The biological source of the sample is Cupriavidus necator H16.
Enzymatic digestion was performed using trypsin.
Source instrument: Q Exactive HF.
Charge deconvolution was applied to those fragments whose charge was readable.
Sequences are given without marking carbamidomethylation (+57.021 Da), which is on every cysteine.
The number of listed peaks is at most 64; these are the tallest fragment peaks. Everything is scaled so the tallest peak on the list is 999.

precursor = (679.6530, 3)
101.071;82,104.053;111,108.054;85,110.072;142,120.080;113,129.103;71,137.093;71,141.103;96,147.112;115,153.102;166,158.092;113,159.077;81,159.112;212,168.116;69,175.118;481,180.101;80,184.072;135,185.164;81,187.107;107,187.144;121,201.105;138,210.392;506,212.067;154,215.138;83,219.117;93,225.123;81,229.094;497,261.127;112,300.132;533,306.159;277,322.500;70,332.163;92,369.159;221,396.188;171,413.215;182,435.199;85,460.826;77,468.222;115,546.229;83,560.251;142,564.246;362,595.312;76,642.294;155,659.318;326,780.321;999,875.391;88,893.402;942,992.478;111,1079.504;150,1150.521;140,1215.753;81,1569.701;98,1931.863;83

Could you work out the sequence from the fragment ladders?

With m/z 679.6530 and charge 3+, the precursor has a neutral mass of 2035.937 Da.

The y-ion series, read from the C-terminus, with a start of 19.018 (water plus a proton):
y1 175.118: +156.100 = R
y2 306.159: +131.041 = M
y3 435.199: +129.040 = E
y4 564.246: +129.047 = E
y6 780.321: +216.075 = a mass that would fit D + T, or E + S
y7 893.402: +113.081 = L/I
y8 992.478: +99.076 = V
y9 1079.504: +87.026 = S
MH+ - last y ion: 957.44 = residues left unassigned

b ladder (N-terminus first), start = proton (1.007):
b2 229.094: +228.087 = a mass that would fit M + P, or N + N
b3 300.132: +71.038 = A
b4 413.215: +113.083 = L/I
b5 560.251: +147.036 = M(+15.99)
b6 659.318: +99.067 = V

Between the cleavages of b 659.318 and y 1079.504, by the precursor mass: 299.13 = residues left unassigned

Result: [gap 228.087]ALM[+15.9949]V[gap 299.13]SVL[gap 216.075]EEMR, incomplete where a mass is shown. Any L could be I.

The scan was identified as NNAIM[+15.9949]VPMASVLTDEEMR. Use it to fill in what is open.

NN weighs 228.086, for the gap of 228.087.
PMA weighs 299.130, for the gap of 299.13.
TD weighs 216.075, for the gap of 216.075.
Its calculated mass is 2035.938 Da, and the precursor gives 2035.937.

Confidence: 0.99
Interpreted peaks: y1 +R (175.118), y2 +M (306.159), y3 +E (435.199), y4 +E (564.246), y6 +TD (780.321), y7 +L (893.402), y8 +V (992.478), y9 +S (1079.504), b2 +NN (229.094), b3 +A (300.132), b4 +I (413.215), b5 +M[+15.9949] (560.251), b6 +V (659.318), y1-17 (158.092), y4-18 (546.229), y7-18 (875.391), b2-17 (212.067), b4-17 (396.188), b6-17 (642.294), internal AS (159.077), internal SV-28 (159.112), internal SV (187.107), internal LT-28 (187.144), internal LT (215.138), internal IM[+15.9949] (261.127), internal AIM[+15.9949] (332.163), immonium M (104.053)